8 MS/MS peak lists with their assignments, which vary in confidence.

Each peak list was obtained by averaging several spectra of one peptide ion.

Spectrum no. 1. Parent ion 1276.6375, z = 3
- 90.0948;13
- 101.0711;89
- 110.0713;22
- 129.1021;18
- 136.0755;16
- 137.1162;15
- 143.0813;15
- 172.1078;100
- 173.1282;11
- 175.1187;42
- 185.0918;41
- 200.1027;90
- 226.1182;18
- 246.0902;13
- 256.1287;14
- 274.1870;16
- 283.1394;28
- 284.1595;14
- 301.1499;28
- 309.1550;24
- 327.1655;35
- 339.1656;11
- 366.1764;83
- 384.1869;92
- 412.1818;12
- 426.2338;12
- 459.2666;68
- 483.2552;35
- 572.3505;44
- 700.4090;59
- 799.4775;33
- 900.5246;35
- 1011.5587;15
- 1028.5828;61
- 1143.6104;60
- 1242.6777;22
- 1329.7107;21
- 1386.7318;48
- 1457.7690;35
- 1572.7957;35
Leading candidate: AATTVN[Deamidated]GGTVHFKGEVVNAAC[Carbamidomethyl]AVDAGSVDQTVQLGQVR [favoured]; alternatively AATTVNGGTVHFKGEVVN[Deamidated]AAC[Carbamidomethyl]AVDAGSVDQTVQLGQVR [outside chance]
What each peak is for the first candidate:
- 90.0948;13 = ?
- 101.0711;89 = immonium Q
- 110.0713;22 = immonium H
- 129.1021;18 = ?
- 136.0755;16 = ?
- 137.1162;15 = ?
- 143.0813;15 = b2
- 172.1078;100 = ?
- 173.1282;11 = ?
- 175.1187;42 = y1
- 185.0918;41 = ?
- 200.1027;90 = ?
- 226.1182;18 = b3-H2O
- 246.0902;13 = ?
- 256.1287;14 = ?
- 274.1870;16 = y2
- 283.1394;28 = ?
- 284.1595;14 = ?
- 301.1499;28 = ?
- 309.1550;24 = ?
- 327.1655;35 = b4-H2O
- 339.1656;11 = ?
- 366.1764;83 = ?
- 384.1869;92 = ?
- 412.1818;12 = ?
- 426.2338;12 = b5-H2O
- 459.2666;68 = y4
- 483.2552;35 = ?
- 572.3505;44 = y5
- 700.4090;59 = y6
- 799.4775;33 = y7
- 900.5246;35 = y8
- 1011.5587;15 = y9-NH3
- 1028.5828;61 = y9
- 1143.6104;60 = y10
- 1242.6777;22 = y11
- 1329.7107;21 = y12
- 1386.7318;48 = y13
- 1457.7690;35 = y14
- 1572.7957;35 = y15

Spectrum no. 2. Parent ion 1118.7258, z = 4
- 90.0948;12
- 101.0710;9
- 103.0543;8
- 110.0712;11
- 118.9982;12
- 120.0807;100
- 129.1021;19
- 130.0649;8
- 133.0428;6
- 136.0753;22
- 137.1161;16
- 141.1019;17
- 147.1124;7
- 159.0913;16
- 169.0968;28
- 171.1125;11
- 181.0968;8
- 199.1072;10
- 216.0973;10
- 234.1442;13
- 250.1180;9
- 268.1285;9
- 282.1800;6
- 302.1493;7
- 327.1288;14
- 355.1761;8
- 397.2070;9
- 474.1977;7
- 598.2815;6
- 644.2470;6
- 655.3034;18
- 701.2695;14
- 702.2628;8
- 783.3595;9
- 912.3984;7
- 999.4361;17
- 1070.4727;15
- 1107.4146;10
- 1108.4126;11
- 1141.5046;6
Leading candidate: AKDGEHQTVMMGWTGDN[Deamidated]GDPDNFFATLFSC[Carbamidomethyl]AASEQGSNYSK [favoured]; alternatively AKDGEHQTVMMGWTGDNGDPDN[Deamidated]FFATLFSC[Carbamidomethyl]AASEQGSNYSK [outside chance]
What each peak is for the first candidate:
- 90.0948;12 = ?
- 101.0710;9 = immonium Q
- 103.0543;8 = ?
- 110.0712;11 = immonium H
- 118.9982;12 = ?
- 120.0807;100 = immonium F
- 129.1021;19 = y1-H2O
- 130.0649;8 = ?
- 133.0428;6 = immonium C(cam)
- 136.0753;22 = immonium Y
- 137.1161;16 = ?
- 141.1019;17 = ?
- 147.1124;7 = y1
- 159.0913;16 = immonium W
- 169.0968;28 = ?
- 171.1125;11 = ?
- 181.0968;8 = ?
- 199.1072;10 = y3++
- 216.0973;10 = ?
- 234.1442;13 = y2
- 250.1180;9 = ?
- 268.1285;9 = ?
- 282.1800;6 = ?
- 302.1493;7 = ?
- 327.1288;14 = int. PDN
- 355.1761;8 = ?
- 397.2070;9 = y3
- 474.1977;7 = int. PDNF
- 598.2815;6 = y5
- 644.2470;6 = ?
- 655.3034;18 = y6
- 701.2695;14 = ?
- 702.2628;8 = ?
- 783.3595;9 = y7
- 912.3984;7 = y8
- 999.4361;17 = y9
- 1070.4727;15 = y10
- 1107.4146;10 = ?
- 1108.4126;11 = ?
- 1141.5046;6 = y11

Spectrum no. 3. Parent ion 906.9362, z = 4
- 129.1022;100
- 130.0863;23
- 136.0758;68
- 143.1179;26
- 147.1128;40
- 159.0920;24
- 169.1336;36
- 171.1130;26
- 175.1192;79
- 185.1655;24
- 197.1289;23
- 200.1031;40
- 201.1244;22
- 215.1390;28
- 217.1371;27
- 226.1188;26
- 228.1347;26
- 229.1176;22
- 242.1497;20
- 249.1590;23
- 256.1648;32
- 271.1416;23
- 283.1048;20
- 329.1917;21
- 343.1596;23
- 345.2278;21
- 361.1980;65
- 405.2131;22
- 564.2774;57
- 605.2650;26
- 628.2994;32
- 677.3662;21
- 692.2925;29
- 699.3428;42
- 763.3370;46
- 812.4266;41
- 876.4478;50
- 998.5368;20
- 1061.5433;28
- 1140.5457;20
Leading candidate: AAGAELVGMEDLADQIKKGEM[Oxidation]N[Deamidated]FDVVIASPDAM[Oxidation]R [outside chance]; alternatively AAGAELVGM[Oxidation]EDLADQIKKGEMN[Deamidated]FDVVIASPDAM[Oxidation]R [outside chance]
What each peak is for the first candidate:
- 129.1022;100 = ?
- 130.0863;23 = ?
- 136.0758;68 = ?
- 143.1179;26 = ?
- 147.1128;40 = ?
- 159.0920;24 = ?
- 169.1336;36 = ?
- 171.1130;26 = ?
- 175.1192;79 = y1
- 185.1655;24 = ?
- 197.1289;23 = ?
- 200.1031;40 = b3
- 201.1244;22 = ?
- 215.1390;28 = ?
- 217.1371;27 = ?
- 226.1188;26 = ?
- 228.1347;26 = ?
- 229.1176;22 = ?
- 242.1497;20 = ?
- 249.1590;23 = ?
- 256.1648;32 = ?
- 271.1416;23 = b4
- 283.1048;20 = ?
- 329.1917;21 = y3-CH4SO
- 343.1596;23 = ?
- 345.2278;21 = ?
- 361.1980;65 = ?
- 405.2131;22 = ?
- 564.2774;57 = ?
- 605.2650;26 = y5
- 628.2994;32 = y6-CH4SO
- 677.3662;21 = ?
- 692.2925;29 = y6
- 699.3428;42 = y7-CH4SO
- 763.3370;46 = y7
- 812.4266;41 = y8-CH4SO
- 876.4478;50 = y8
- 998.5368;20 = ?
- 1061.5433;28 = ?
- 1140.5457;20 = ?

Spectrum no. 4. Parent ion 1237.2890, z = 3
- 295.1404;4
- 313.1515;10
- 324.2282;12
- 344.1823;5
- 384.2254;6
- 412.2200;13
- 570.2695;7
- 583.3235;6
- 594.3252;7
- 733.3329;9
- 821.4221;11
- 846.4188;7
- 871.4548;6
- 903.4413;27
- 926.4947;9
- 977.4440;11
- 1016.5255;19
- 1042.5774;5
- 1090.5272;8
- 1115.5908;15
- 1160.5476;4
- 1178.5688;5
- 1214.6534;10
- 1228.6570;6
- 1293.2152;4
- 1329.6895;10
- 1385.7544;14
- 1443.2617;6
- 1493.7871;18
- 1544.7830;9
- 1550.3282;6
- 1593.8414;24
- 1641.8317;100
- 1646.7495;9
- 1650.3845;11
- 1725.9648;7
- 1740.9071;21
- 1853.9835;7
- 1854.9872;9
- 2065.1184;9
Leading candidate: ALMMSTN[Deamidated]NILSPAN[Deamidated]GEPIIVPSQDVVLGLYYMTR [uncertain]; alternatively ALMMSTNN[Deamidated]ILSPAN[Deamidated]GEPIIVPSQDVVLGLYYMTR [uncertain]
What each peak is for the first candidate:
- 295.1404;4 = int. PSQ-H2O
- 313.1515;10 = int. PSQ
- 324.2282;12 = int. PII
- 344.1823;5 = ?
- 384.2254;6 = ?
- 412.2200;13 = int. VPSQ
- 570.2695;7 = y4
- 583.3235;6 = ?
- 594.3252;7 = ?
- 733.3329;9 = y5
- 821.4221;11 = y14++
- 846.4188;7 = y6
- 871.4548;6 = ?
- 903.4413;27 = y7
- 926.4947;9 = ?
- 977.4440;11 = b9
- 1016.5255;19 = y8
- 1042.5774;5 = ?
- 1090.5272;8 = b10
- 1115.5908;15 = y9
- 1160.5476;4 = ?
- 1178.5688;5 = ?
- 1214.6534;10 = y10
- 1228.6570;6 = ?
- 1293.2152;4 = ?
- 1329.6895;10 = y11
- 1385.7544;14 = ?
- 1443.2617;6 = ?
- 1493.7871;18 = ?
- 1544.7830;9 = y13
- 1550.3282;6 = ?
- 1593.8414;24 = ?
- 1641.8317;100 = y14
- 1646.7495;9 = b16
- 1650.3845;11 = ?
- 1725.9648;7 = ?
- 1740.9071;21 = y15
- 1853.9835;7 = y16
- 1854.9872;9 = y16 13C
- 2065.1184;9 = ?

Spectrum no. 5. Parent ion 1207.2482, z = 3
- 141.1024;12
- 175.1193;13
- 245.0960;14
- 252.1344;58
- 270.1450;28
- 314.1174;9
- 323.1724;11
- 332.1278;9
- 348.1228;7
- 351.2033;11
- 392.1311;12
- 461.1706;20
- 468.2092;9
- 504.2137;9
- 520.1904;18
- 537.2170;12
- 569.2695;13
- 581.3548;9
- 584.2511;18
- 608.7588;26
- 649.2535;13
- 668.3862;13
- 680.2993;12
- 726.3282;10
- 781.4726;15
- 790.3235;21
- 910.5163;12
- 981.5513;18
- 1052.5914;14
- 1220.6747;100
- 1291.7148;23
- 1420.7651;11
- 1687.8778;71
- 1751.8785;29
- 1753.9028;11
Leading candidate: AAPM[Oxidation]M[Oxidation]QQPAQSNAAAPATVPSM[Oxidation]EAPAAAEISGHIVR [probable]
What each peak is:
- 141.1024;12 = ?
- 175.1193;13 = y1
- 245.0960;14 = int. PM[Oxidation]
- 252.1344;58 = int. PAT-H2O
- 270.1450;28 = int. PAT
- 314.1174;9 = int. PSM[Oxidation]-H2O
- 323.1724;11 = b4-CH4SO
- 332.1278;9 = int. PSM[Oxidation]
- 348.1228;7 = int. M[Oxidation]EA
- 351.2033;11 = ?
- 392.1311;12 = int. PM[Oxidation]M[Oxidation]
- 461.1706;20 = int. PSM[Oxidation]E
- 468.2092;9 = ?
- 504.2137;9 = ?
- 520.1904;18 = int. PM[Oxidation]M[Oxidation]Q
- 537.2170;12 = ?
- 569.2695;13 = int. PAQSNA
- 581.3548;9 = y5
- 584.2511;18 = ?
- 608.7588;26 = ?
- 649.2535;13 = ?
- 668.3862;13 = y6
- 680.2993;12 = ?
- 726.3282;10 = b7-CH4SO
- 781.4726;15 = y7
- 790.3235;21 = b7
- 910.5163;12 = y8
- 981.5513;18 = y9
- 1052.5914;14 = y10
- 1220.6747;100 = y12
- 1291.7148;23 = y13
- 1420.7651;11 = y14
- 1687.8778;71 = y17-CH4SO
- 1751.8785;29 = y17
- 1753.9028;11 = ?

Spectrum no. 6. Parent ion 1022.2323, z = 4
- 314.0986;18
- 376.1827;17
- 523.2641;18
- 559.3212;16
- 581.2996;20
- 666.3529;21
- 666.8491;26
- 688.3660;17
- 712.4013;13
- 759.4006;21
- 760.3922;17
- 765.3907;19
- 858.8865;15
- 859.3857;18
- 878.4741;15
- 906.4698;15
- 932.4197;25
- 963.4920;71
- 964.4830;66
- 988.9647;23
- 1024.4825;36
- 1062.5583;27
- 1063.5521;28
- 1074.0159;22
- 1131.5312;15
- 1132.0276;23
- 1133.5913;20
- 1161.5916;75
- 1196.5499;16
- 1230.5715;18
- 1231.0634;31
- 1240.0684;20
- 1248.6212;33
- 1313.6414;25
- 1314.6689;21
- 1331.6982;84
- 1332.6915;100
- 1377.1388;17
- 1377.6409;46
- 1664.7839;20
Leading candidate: AADN[Deamidated]KKPVNSWTC[Carbamidomethyl]EDFLAVDESFQ[Deamidated]PTAVGFAEALNNK [outside chance]; alternatively AADNKKPVN[Deamidated]SWTC[Carbamidomethyl]EDFLAVDESFQ[Deamidated]PTAVGFAEALNNK [outside chance]; alternatively AADN[Deamidated]KKPVN[Deamidated]SWTC[Carbamidomethyl]EDFLAVDESFQPTAVGFAEALNNK [outside chance]; alternatively AADN[Deamidated]KKPVNSWTC[Carbamidomethyl]EDFLAVDESFQPTAVGFAEALNN[Deamidated]K [outside chance]
What each peak is for the first candidate:
- 314.0986;18 = ?
- 376.1827;17 = int. DFL
- 523.2641;18 = y10-NH3++
- 559.3212;16 = y5
- 581.2996;20 = ?
- 666.3529;21 = y13++
- 666.8491;26 = y13++ 13C
- 688.3660;17 = y6
- 712.4013;13 = ?
- 759.4006;21 = y7
- 760.3922;17 = y7 13C
- 765.3907;19 = ?
- 858.8865;15 = ?
- 859.3857;18 = b15++
- 878.4741;15 = ?
- 906.4698;15 = y8
- 932.4197;25 = ?
- 963.4920;71 = y9
- 964.4830;66 = y9 13C
- 988.9647;23 = ?
- 1024.4825;36 = ?
- 1062.5583;27 = y10
- 1063.5521;28 = y10 13C
- 1074.0159;22 = ?
- 1131.5312;15 = ?
- 1132.0276;23 = b20++
- 1133.5913;20 = y11
- 1161.5916;75 = ?
- 1196.5499;16 = b21++
- 1230.5715;18 = ?
- 1231.0634;31 = b22-H2O++
- 1240.0684;20 = b22++
- 1248.6212;33 = ?
- 1313.6414;25 = b12
- 1314.6689;21 = y13-NH3
- 1331.6982;84 = y13
- 1332.6915;100 = y13 13C
- 1377.1388;17 = ?
- 1377.6409;46 = ?
- 1664.7839;20 = ?

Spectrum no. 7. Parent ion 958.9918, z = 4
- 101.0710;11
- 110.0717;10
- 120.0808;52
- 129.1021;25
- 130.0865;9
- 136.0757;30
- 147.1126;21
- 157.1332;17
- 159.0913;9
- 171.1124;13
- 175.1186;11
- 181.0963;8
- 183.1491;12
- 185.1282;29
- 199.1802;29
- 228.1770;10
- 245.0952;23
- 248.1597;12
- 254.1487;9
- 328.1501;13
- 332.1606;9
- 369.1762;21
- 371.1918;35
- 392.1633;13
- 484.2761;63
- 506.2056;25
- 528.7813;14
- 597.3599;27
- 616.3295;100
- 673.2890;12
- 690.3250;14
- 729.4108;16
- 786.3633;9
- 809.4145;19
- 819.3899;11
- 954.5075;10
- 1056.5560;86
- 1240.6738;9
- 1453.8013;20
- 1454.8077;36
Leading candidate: AIIDAILN[Deamidated]GSLDN[Deamidated]AETFTLPM[Oxidation]FNLAIPTELPGVDTK [uncertain]; alternatively AIIDAILN[Deamidated]GSLDNAETFTLPM[Oxidation]FN[Deamidated]LAIPTELPGVDTK [uncertain]; alternatively AIIDAILNGSLDN[Deamidated]AETFTLPM[Oxidation]FN[Deamidated]LAIPTELPGVDTK [outside chance]
What each peak is for the first candidate:
- 101.0710;11 = ?
- 110.0717;10 = ?
- 120.0808;52 = immonium F
- 129.1021;25 = y1-H2O
- 130.0865;9 = y1-NH3
- 136.0757;30 = ?
- 147.1126;21 = y1
- 157.1332;17 = a2
- 159.0913;9 = ?
- 171.1124;13 = ?
- 175.1186;11 = ?
- 181.0963;8 = ?
- 183.1491;12 = ?
- 185.1282;29 = b2
- 199.1802;29 = ?
- 228.1770;10 = ?
- 245.0952;23 = int. PM[Oxidation]
- 248.1597;12 = y2
- 254.1487;9 = int. PGV
- 328.1501;13 = int. PTE
- 332.1606;9 = ?
- 369.1762;21 = int. PGVD
- 371.1918;35 = ?
- 392.1633;13 = int. PM[Oxidation]F
- 484.2761;63 = b5
- 506.2056;25 = int. PM[Oxidation]FN
- 528.7813;14 = y10++
- 597.3599;27 = b6
- 616.3295;100 = y6
- 673.2890;12 = ?
- 690.3250;14 = int. PM[Oxidation]FNLA
- 729.4108;16 = y7
- 786.3633;9 = ?
- 809.4145;19 = ?
- 819.3899;11 = ?
- 954.5075;10 = ?
- 1056.5560;86 = y10
- 1240.6738;9 = y12
- 1453.8013;20 = ?
- 1454.8077;36 = ?

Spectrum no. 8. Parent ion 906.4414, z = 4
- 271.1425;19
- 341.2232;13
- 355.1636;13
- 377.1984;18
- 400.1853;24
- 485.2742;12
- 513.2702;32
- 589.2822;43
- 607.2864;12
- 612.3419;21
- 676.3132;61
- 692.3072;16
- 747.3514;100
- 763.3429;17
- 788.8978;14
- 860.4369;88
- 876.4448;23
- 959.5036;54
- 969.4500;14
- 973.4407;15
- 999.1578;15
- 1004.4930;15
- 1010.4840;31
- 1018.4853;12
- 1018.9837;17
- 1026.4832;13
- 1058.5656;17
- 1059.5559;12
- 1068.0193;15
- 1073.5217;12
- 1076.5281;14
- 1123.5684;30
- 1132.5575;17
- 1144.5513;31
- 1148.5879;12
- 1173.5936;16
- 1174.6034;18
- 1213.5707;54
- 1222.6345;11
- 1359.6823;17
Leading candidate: AAGAELVGMEDLAEQIKKGEM[Oxidation]N[Deamidated]FDVVIASPDAMR [uncertain]; alternatively AAGAELVGM[Oxidation]EDLAEQIKKGEMN[Deamidated]FDVVIASPDAMR [outside chance]
What each peak is for the first candidate:
- 271.1425;19 = b4
- 341.2232;13 = ?
- 355.1636;13 = ?
- 377.1984;18 = y3
- 400.1853;24 = b5
- 485.2742;12 = a6
- 513.2702;32 = b6
- 589.2822;43 = y5
- 607.2864;12 = ?
- 612.3419;21 = b7
- 676.3132;61 = y6
- 692.3072;16 = ?
- 747.3514;100 = y7
- 763.3429;17 = ?
- 788.8978;14 = ?
- 860.4369;88 = y8
- 876.4448;23 = ?
- 959.5036;54 = y9
- 969.4500;14 = ?
- 973.4407;15 = ?
- 999.1578;15 = ?
- 1004.4930;15 = y27+++
- 1010.4840;31 = ?
- 1018.4853;12 = ?
- 1018.9837;17 = ?
- 1026.4832;13 = ?
- 1058.5656;17 = y10
- 1059.5559;12 = y10 13C
- 1068.0193;15 = ?
- 1073.5217;12 = ?
- 1076.5281;14 = ?
- 1123.5684;30 = ?
- 1132.5575;17 = ?
- 1144.5513;31 = ?
- 1148.5879;12 = ?
- 1173.5936;16 = y11
- 1174.6034;18 = y11 13C
- 1213.5707;54 = ?
- 1222.6345;11 = ?
- 1359.6823;17 = ?

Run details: The sample is from Escherichia coli. Note that fragmentation was by HCD.